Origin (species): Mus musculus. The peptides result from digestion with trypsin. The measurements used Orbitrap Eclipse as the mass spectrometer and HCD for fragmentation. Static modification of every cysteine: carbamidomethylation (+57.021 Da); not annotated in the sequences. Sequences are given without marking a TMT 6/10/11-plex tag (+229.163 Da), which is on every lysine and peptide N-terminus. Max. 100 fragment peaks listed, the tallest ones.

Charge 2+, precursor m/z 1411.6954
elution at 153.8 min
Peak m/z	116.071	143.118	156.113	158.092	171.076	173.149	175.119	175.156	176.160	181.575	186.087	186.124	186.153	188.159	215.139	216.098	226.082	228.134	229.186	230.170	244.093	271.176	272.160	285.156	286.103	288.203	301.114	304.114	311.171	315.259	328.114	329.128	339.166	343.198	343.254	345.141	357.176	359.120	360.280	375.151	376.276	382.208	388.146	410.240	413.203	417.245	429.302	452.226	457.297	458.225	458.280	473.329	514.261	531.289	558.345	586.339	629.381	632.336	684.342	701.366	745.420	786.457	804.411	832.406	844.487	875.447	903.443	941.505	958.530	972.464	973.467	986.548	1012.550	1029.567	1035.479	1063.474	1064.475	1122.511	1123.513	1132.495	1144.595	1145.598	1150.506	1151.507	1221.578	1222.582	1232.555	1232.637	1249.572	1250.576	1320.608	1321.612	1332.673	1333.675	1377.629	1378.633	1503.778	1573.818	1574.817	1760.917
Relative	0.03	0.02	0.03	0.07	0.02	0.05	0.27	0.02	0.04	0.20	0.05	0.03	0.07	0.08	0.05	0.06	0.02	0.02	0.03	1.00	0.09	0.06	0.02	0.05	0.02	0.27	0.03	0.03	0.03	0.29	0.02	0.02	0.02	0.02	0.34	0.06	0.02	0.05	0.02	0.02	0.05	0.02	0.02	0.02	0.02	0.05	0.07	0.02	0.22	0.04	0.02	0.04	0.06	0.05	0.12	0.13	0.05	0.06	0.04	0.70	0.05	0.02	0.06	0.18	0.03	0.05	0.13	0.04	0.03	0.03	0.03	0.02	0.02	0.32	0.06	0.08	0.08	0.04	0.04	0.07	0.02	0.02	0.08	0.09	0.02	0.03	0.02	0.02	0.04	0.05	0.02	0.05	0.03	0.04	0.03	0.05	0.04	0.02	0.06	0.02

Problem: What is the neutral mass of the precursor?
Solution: 2821.376 Da; that is (m/z − 1.00728) times 2.

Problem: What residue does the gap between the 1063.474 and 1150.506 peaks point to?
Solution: Spacing 87.032 -> serine (S), residue mass 87.032.

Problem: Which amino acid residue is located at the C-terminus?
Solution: Arginine (R)

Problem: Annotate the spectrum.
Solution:
intact tag	230.170
b4	701.366
b1	343.254
y9	1029.567
a1	315.259
y1	175.119
y2	288.203
b2	457.297
b5	832.406
b6	903.443
b3	586.339
a3	558.345
NE internal	244.093
b8 13C	1151.507
b7 13C	1064.475
b8	1150.506
b7	1063.474
y1-NH3	158.092
a2	429.302
b8-H2O	1132.495
y2-NH3	271.176
TNE internal	345.141
a7	1035.479
TN internal	216.098
y5	632.336
a5	804.411
y4-NH3	514.261
ANV internal	285.156
y4	531.289
y3	417.245
AN internal	186.087
b9 13C	1250.576
IT internal	215.139
a6	875.447
NED internal	359.120
y6	745.420
LTNE internal	458.225
a8 13C	1123.513
a8	1122.511
y12 13C	1333.675
y8-NH3	941.505
b9	1249.572
b4-NH3	684.342
y12	1332.673
DAN internal	301.114
TSD internal	304.114
y8	958.530
y7	844.487
b11	1377.629
TSDA internal	375.151
NE-H2O internal	226.082
VAG internal	228.134
SDAN internal	388.146
b9-NH3	1232.555
y15	1573.818
a9	1221.578
b10	1320.608
y10 13C	1145.598
AGIT internal	343.198
TSD-H2O internal	286.103
y9-NH3	1012.550
y10	1144.595
NEL-H2O internal	339.166
GIT internal	272.160
NEL internal	357.176

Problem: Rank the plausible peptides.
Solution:
1. LNEDMACSVAGITSDANVLTNELR | firm

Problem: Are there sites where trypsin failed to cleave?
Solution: Missed cleavages: none.

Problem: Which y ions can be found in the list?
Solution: y1, y2, y3, y4, y5, y6, y7, y8, y9, y10, y12 and y15.

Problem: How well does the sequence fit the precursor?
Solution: Theoretical m/z 1411.6967; mass error -0.9 ppm.